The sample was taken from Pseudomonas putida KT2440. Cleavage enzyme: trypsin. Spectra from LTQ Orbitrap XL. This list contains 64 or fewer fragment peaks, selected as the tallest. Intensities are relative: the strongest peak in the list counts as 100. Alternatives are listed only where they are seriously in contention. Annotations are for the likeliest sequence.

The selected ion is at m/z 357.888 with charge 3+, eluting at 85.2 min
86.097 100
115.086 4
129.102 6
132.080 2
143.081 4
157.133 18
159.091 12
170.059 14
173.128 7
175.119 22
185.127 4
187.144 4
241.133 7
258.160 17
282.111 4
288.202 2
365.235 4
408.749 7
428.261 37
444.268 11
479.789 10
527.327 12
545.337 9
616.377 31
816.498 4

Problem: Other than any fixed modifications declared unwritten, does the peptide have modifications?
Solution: Negative.

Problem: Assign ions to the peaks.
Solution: Imm-L/I (86.097), int AA-CO (115.086), int AA (143.081), a2 (157.133), y1 (175.119), b2 (185.127), y2 (288.202), y6 2+ (365.235), y7 2+ (408.749), y8 2+ (444.268), y9 2+ (479.789), b6 (527.327), y4 (545.337), y5 (616.377), y7 (816.498)

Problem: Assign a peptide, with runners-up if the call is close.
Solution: LAASIAEKLR (99%)

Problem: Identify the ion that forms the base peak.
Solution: m/z 86.097 is Imm-L/I: the immonium ion of leucine or isoleucine.

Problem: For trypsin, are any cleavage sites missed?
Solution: 1, after K8.